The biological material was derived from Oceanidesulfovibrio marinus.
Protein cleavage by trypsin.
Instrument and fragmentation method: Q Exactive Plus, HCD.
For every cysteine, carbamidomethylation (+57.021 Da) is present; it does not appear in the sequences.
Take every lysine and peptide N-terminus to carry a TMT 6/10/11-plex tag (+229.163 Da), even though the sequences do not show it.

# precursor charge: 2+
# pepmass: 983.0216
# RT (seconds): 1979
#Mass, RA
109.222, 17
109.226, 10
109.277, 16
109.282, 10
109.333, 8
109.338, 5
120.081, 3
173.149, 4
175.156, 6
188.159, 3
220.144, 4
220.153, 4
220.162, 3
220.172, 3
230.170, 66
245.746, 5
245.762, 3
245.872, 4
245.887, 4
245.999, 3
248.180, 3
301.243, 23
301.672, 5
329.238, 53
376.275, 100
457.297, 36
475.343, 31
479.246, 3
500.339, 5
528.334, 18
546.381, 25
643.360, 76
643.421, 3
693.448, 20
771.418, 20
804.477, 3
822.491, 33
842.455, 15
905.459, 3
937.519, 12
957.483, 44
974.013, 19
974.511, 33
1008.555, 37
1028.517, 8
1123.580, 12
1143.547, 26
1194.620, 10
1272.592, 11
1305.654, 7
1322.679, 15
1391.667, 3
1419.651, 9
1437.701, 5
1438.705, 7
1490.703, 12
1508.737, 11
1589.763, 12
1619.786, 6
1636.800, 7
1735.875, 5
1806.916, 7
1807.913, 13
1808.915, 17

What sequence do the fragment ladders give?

Neutral mass 1964.029 Da (precursor m/z 983.0216, 2+).

y series from the C-terminal end, starting value H2O + H+ (19.018):
y1 376.275: +357.257 = K(+229.16)
y2 475.343: +99.068 = V
y3 546.381: +71.038 = A
y4 693.448: +147.067 = F
y5 822.491: +129.043 = E
y6 937.519: +115.028 = D
y7 1008.555: +71.036 = A
y8 1123.580: +115.025 = D
y9 1194.620: +71.040 = A
y10 1322.679: +128.059 = Q
y11 1437.701: +115.022 = D
y12 1508.737: +71.036 = A
y13 1636.800: +128.063 = Q
From the final y ion to the full peptide (MH+): 328.24 = V with the terminal +229.16

In the b series, reading runs from the N-terminus and begins at a proton (1.007):
b1 329.238: +328.231 = V with the terminal +229.16
b2 457.297: +128.059 = Q
b3 528.334: +71.037 = A
b4 643.360: +115.026 = D
b5 771.418: +128.058 = Q
b6 842.455: +71.037 = A
b7 957.483: +115.028 = D
b8 1028.517: +71.034 = A
b9 1143.547: +115.030 = D
b10 1272.592: +129.045 = E
b11 1419.651: +147.059 = F
b12 1490.703: +71.052 = A
b13 1589.763: +99.060 = V
Mass difference, last b ion to MH+ minus H2O: 357.26 = K(+229.16)

The peptide VQADQADADEFAVK is the match, with a theoretical mass of 1964.026 Da.

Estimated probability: 0.99
Peaks accounted for: y1 at 376.275, b4 at 643.360, whole tag at 230.170, b1 at 329.238, b7 at 957.483, y7 at 1008.555, b2 at 457.297, precursor-17^2 at 974.511, y5 at 822.491, y2 at 475.343, b9 at 1143.547, y3 at 546.381, a1 at 301.243, b5 at 771.418, y4 at 693.448, precursor-18^2 at 974.013, b3 at 528.334, y10 at 1322.679, b6 at 842.455, b13 at 1589.763, y6 at 937.519, b12 at 1490.703, y8 at 1123.580, y12 at 1508.737, b10 at 1272.592, y9 at 1194.620, b11 at 1419.651, b8 at 1028.517, y13 at 1636.800, y11 isotope at 1438.705, y10-17 at 1305.654, y13-17 at 1619.786, y11 at 1437.701, a3 at 500.339, imm F at 120.081, a11 at 1391.667, y5-18 at 804.477